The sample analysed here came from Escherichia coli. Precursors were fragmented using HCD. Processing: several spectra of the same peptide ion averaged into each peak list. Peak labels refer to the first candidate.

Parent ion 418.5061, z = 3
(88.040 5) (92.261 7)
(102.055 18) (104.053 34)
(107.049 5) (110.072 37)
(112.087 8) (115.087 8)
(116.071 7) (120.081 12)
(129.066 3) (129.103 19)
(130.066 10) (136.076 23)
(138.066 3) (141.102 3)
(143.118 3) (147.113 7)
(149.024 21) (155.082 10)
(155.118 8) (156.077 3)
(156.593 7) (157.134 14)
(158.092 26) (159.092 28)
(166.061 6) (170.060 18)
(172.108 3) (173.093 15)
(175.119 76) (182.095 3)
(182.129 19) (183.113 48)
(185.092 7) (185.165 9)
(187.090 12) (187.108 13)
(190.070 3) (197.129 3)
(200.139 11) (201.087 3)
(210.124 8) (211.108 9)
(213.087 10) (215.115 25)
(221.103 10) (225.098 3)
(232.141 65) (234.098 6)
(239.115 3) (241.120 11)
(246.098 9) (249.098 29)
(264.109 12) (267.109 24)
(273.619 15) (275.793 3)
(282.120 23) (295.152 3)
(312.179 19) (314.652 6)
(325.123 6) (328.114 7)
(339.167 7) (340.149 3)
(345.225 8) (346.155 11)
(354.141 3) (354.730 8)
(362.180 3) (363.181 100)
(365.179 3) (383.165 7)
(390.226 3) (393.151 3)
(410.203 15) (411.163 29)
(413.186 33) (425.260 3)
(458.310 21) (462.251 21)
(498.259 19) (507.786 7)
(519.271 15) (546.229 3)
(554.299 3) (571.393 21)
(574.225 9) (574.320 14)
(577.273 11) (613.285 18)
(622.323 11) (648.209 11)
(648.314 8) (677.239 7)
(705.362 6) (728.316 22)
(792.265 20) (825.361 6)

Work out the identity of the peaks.
175.119 -> y1 +R; 232.141 -> y2 +G; 363.181 -> y3 +M; 182.095 -> y3++; 462.251 -> y4 +V; 577.273 -> y5 +D; 282.120 -> b3 +GSH; 411.163 -> b4 +E; 574.225 -> b5 +Y; 677.239 -> b6 +C; 792.265 -> b7 +D; 158.092 -> y1-NH3; 215.115 -> y2-NH3; 346.155 -> y3-NH3; 546.229 -> y9-H2O++; 264.109 -> b3-H2O; 393.151 -> b4-H2O; 383.165 -> a4; 225.098 -> internal SH; 239.115 -> internal HE-CO; 249.098 -> internal HE-H2O; 267.109 -> internal HE; 354.141 -> internal SHE; 88.040 -> imm D; 102.055 -> imm E; 104.053 -> imm M; 110.072 -> imm H; 112.087 -> imm R-NH3; 136.076 -> imm Y

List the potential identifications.
#1 GSHEYCDVMGR (0.99)

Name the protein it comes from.
2-amino-3-ketobutyrate coenzyme A ligase (kbl, P0AB77), residues 224 to 234.